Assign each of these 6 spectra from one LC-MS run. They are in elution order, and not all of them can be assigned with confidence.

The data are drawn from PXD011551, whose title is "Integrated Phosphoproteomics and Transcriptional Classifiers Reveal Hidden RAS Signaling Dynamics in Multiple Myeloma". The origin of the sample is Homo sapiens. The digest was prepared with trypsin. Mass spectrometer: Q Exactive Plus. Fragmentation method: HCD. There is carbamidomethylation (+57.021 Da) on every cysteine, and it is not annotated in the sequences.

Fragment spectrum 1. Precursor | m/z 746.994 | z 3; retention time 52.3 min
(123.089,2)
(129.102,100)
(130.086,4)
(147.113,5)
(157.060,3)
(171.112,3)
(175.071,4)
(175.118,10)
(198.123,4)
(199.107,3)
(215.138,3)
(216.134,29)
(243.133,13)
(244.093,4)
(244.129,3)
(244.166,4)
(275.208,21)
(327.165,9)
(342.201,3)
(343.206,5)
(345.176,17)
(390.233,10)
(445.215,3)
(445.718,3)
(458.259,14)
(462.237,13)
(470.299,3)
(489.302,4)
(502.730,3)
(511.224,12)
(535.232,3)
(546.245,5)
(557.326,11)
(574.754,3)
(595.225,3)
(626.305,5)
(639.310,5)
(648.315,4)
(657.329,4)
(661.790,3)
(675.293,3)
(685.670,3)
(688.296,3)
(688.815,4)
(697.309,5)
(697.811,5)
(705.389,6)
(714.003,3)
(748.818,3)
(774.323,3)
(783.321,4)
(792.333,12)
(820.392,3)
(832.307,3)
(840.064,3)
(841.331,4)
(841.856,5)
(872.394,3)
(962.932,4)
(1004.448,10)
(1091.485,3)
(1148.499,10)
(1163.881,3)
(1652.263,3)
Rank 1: SKELVSSSSSGSDS[Phospho]DSEVDKK via the M+1 peak [high, 98%]
Peak assignments: 129.102 y1-18 | 216.134 b2 | 275.208 y2 | 345.176 b3 | 458.259 b4 | 243.133 int EL | 792.333 y16-98^2+ | 557.326 b5 | 1004.448 y9-98 | 390.233 y3 | 1148.499 y11-98 | 327.165 b3-18 | 841.856 y17-98^2+ | 147.113 y1 | 546.245 y10-98^2+ | 198.123 b2-18 | 841.331 y16^2+ | 175.071 int SS | 962.932 y19-98^2+ | 489.302 y4 | 130.086 y1-17 | 595.225 y10^2+ | 445.718 y8-98^2+ iso1 | 820.392 y7 | 832.307 y16-18^2+ | 342.201 int ELV | 244.129 int DK | 502.730 y9-98^2+ | 714.003 parent-98^3+ | 1091.485 y10-98 | 215.138 int EL-28 | 748.818 y15-98^2+ | 661.790 y13-98^2+ | 199.107 b2-17 | 445.215 y8-98^2+ | 157.060 int SS-18 | 574.754 y11-98^2+ | 470.299 int KELV

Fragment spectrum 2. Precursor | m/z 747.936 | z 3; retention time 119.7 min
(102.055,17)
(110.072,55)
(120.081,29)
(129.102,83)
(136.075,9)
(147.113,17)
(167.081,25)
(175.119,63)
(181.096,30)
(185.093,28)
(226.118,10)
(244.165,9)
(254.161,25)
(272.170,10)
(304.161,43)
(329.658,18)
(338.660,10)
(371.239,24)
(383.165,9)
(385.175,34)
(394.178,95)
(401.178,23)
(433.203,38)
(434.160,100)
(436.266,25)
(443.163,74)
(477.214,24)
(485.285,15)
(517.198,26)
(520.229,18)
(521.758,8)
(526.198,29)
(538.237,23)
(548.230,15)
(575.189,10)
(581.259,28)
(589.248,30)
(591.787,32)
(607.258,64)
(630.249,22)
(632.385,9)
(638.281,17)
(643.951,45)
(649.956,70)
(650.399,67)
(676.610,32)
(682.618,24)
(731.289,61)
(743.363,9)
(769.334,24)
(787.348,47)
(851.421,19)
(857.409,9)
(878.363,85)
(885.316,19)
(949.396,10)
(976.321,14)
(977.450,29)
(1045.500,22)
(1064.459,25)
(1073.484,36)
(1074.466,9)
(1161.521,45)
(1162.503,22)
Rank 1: ERDHS[Phospho]PT[Phospho]PSVFNS[Phospho]DEER [high, 98%]
Peak assignments: 878.363 y7-98 | 443.163 b7-98^2+ | 607.258 b5-98 | 175.119 y1 | 731.289 y6-98 | 110.072 H immonium | 1161.521 y10-98 | 304.161 y2 | 433.203 y3 | 120.081 F immonium | 185.093 int PS | 581.259 y10-98^2+ | 167.081 int PS-18 | 1064.459 y9-98 | 401.178 b3 | 538.237 b4 | 630.249 y10^2+ | 885.316 b7-98 | 520.229 b4-18 | 102.055 a1 | 548.230 y4 | 575.189 b9-18^2+ | 383.165 b3-18

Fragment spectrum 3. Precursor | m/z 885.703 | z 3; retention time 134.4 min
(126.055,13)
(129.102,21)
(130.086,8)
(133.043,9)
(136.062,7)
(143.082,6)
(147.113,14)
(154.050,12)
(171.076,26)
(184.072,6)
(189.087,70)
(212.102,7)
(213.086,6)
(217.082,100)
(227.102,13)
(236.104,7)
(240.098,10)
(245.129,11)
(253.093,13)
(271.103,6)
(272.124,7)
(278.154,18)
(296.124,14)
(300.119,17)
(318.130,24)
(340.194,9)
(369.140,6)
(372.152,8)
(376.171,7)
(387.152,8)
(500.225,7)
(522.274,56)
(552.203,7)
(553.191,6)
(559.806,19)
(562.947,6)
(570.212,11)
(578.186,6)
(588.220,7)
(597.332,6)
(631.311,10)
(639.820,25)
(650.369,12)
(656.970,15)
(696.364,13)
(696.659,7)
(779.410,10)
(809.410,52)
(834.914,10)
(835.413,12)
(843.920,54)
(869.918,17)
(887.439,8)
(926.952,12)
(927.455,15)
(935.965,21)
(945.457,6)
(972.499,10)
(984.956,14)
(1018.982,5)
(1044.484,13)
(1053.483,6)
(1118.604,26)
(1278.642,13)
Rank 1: SETSS[Phospho]NPSS[Phospho]PEICPNKEKPFMK via the M+1 peak [low, 50%] / SETS[Phospho]SNPSS[Phospho]PEICPNKEKPFMK via the M+1 peak [low, 40%]
Localization is not certain.
Peak assignments for the first candidate: 217.082 b2 | 189.087 a2 | 522.274 y4 | 843.920 y14-98^2+ | 809.410 y13^2+ | 1118.604 y9 | 639.820 y10^2+ | 318.130 b3 | 129.102 y1-18 | 935.965 y16-98^2+ | 559.806 y9^2+ | 278.154 y2 | 300.119 b3-18 | 147.113 y1 | 984.956 y16^2+ | 1278.642 y10 | 227.102 int PE | 696.364 y11^2+ | 650.369 y5 | 245.129 int PF | 779.410 y6 | 631.311 y10-17^2+ | 133.043 C(cam) immonium | 887.439 y15-98^2+ | 130.086 y1-17 | 387.152 b4-18 | 376.171 int PFM | 588.220 b6-98 | 212.102 int NP | 597.332 int PNKEK | 578.186 int PSS[Phospho]PE

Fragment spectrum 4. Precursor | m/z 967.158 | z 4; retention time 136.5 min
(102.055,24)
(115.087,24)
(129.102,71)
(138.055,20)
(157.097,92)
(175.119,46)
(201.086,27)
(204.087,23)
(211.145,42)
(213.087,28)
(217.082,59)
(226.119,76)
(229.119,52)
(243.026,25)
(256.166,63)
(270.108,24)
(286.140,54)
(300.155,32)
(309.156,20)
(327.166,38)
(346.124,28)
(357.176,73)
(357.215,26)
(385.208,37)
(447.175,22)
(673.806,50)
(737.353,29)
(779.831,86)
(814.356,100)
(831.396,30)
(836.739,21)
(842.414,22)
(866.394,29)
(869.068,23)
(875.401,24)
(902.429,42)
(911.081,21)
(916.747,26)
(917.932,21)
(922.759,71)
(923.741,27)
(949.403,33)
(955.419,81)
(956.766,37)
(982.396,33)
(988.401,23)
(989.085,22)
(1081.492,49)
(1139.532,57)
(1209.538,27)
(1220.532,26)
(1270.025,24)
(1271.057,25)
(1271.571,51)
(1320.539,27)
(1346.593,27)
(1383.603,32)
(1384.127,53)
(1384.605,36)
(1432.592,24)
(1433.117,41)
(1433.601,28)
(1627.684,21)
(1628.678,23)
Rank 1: VGVEASEET[Phospho]PQTSSSSARPGTPS[Phospho]DHQSQEASQFER via the M+2 peak [very low, 20%] / VGVEASEETPQTSSSSARPGT[Phospho]PS[Phospho]DHQSQEASQFER via the M+2 peak [very low, 10%] / VGVEASEETPQTS[Phospho]SSSARPGTPS[Phospho]DHQSQEASQFER via the M+2 peak [very low, 5%] / VGVEASEETPQTSS[Phospho]SSARPGTPS[Phospho]DHQSQEASQFER via the M+2 peak [very low, 5%] / something else [low, 60%]
Localization is not certain.
Peak assignments for the first candidate: 814.356 y14-98^2+ | 157.097 b2 | 226.119 y3^2+ | 357.176 int GVEA | 129.102 a2 | 256.166 b3 | 286.140 int GVE | 673.806 y11^2+ | 1081.492 y9 | 175.119 y1 | 1433.117 y26-17^2+ | 327.166 int PQT | 385.208 b4 | 1384.605 b14-98 | 300.155 int VEA | 866.394 y7 | 737.353 y6 | 346.124 int SEE | 1320.539 y24-17^2+ | 1346.593 y11 | 1209.538 y10 | 357.215 a4 | 1270.025 y23-17^2+ | 1432.592 y26-18^2+ | 102.055 E immonium | 1628.678 y14-98 iso1 | 1627.684 y14-98 | 309.156 int PQT-18

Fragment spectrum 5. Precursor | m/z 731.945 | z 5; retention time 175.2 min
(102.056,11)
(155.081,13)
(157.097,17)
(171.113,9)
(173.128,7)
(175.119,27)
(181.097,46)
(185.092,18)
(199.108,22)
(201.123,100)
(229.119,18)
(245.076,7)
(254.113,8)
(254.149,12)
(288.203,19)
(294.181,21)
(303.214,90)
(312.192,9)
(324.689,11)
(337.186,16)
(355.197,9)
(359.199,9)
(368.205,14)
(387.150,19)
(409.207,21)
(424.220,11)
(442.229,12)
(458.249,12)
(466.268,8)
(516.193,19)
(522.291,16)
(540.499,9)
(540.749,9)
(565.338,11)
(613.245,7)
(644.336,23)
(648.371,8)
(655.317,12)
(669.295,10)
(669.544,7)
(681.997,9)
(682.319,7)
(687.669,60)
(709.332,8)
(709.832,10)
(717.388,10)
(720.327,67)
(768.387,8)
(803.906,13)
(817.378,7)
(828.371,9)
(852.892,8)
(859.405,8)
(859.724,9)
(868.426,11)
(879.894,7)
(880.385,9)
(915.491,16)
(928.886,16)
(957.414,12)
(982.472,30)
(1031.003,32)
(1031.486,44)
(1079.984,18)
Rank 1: DLPTIPGVTSPSSDEPPMEASQSHLRNS[Phospho]PEDKR via the M+1 peak [medium, 65%] / DLPTIPGVTSPSSDEPPMEASQS[Phospho]HLRNSPEDKR via the M+1 peak [very low, 20%] / something else [very low, 15%]
Localization is not certain.
Peak assignments for the first candidate: 201.123 a2 | 303.214 y2 | 720.327 y18^3+ | 181.097 int PT-18 | 1031.003 y18-98^2+ | 982.472 y17-98^2+ | 175.119 y1 | 644.336 y5 | 199.108 int PT | 294.181 int LPT-18 | 409.207 b4-18 | 387.150 int PSSD | 516.193 int PSSDE | 229.119 b2 | 1079.984 y18^2+ | 185.092 int SP | 157.097 int GV | 522.291 b5-18 | 803.906 y14-98^2+ | 155.081 int PG | 254.149 int PGV | 442.229 int PGVTS | 565.338 int PTIPGV | 868.426 y15-98^2+ | 102.056 E immonium | 709.832 y11^2+ | 355.197 int PGVT | 171.113 int PT-28 | 312.192 int LPT | 852.892 y14^2+ | 466.268 int PTIPG | 768.387 y13-98^2+ | 613.245 int PSSDEP | 245.076 int DE | 817.378 y13^2+

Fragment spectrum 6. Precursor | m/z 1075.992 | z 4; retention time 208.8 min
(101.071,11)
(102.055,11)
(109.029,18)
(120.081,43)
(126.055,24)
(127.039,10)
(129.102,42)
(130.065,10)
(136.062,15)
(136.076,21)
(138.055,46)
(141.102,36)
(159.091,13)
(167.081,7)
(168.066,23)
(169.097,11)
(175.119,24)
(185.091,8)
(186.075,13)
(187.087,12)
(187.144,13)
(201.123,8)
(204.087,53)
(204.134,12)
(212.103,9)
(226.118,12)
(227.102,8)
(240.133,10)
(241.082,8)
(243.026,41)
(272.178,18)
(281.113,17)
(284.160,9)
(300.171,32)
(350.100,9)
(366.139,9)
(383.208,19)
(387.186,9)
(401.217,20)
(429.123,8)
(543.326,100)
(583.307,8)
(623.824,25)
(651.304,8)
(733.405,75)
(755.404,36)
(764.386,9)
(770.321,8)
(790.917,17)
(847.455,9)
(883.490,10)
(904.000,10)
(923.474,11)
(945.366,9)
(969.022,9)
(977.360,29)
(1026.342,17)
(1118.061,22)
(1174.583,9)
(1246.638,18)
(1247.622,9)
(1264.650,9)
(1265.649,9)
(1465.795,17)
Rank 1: LWTLSANDM[Oxidation]EDDSMDLIDS[Phospho]DELLDPEDLKKPDPASLR via the M+2 peak [low, 45%] / LWTLSANDMEDDSM[Oxidation]DLIDS[Phospho]DELLDPEDLKKPDPASLR via the M+2 peak [low, 40%] / something else [very low, 15%]
Localization is not certain.
Peak assignments for the first candidate: 543.326 y5 | 733.405 y13^2+ | 755.404 y7 | 300.171 b2 | 175.119 y1 | 1118.061 y20-98^2+ | 401.217 b3 | 383.208 b3-18 | 272.178 a2 | 1465.795 y13 | 790.917 y14^2+ | 159.091 W immonium | 102.055 E immonium | 883.490 y8 | 904.000 y16^2+ | 847.455 y15^2+ | 583.307 int PEDLK